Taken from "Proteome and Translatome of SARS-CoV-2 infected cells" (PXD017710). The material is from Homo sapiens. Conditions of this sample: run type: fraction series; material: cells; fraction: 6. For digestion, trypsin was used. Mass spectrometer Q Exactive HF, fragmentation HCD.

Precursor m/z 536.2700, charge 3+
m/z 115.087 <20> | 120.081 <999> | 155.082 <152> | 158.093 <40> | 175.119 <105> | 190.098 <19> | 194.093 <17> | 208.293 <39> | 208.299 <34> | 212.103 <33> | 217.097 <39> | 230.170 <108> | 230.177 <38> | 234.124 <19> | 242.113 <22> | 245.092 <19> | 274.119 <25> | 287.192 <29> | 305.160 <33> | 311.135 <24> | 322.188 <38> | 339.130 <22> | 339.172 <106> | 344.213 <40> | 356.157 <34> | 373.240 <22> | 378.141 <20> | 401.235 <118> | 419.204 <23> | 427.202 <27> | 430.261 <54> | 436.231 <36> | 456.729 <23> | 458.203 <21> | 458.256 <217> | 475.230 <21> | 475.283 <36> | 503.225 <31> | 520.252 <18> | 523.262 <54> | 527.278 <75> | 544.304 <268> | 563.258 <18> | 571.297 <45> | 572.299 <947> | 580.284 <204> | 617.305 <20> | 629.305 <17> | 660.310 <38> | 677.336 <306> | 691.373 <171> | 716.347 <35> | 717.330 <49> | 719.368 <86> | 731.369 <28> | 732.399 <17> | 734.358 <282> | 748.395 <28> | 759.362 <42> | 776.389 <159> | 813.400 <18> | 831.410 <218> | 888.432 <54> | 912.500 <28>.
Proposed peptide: [TMT6plex]-GGGGNFGPGPGSNFR
Match confidence: 99%
PTMs: a TMT 6/10/11-plex tag on the N-terminus
Calculated monoisotopic mass: 1605.7851 Da
Precursor mass error: +1.9 ppm
Intensity explained: 88%
Backbone bonds with an ion: 14 of 14
Measured neutral mass: 1605.788 Da
Explained peaks:
y1 175.119
y2 322.188
y3 436.231
y4 523.262
y5 580.284
y6 677.336
y6++ 339.172
y7 734.358
y8 831.410
y9 888.432
b1 287.192
b2 344.213
b3 401.235
b4 458.256
b5 572.299
b6 719.368
b7 776.389
y1-NH3 158.093
y2-NH3 305.160
y3-NH3 419.204
y5-NH3 563.258
y6-NH3 660.310
y7-H2O 716.347
y7-NH3 717.330
y8-H2O 813.400
b7-NH3 759.362
a3 373.240
a4 430.261
a5 544.304
a6 691.373
a7 748.395
internal GP 155.082
internal GPG 212.103
internal PGS 242.113
internal PGSN 356.157
internal PGSNF 503.225
immonium F 120.081
intact tag 230.170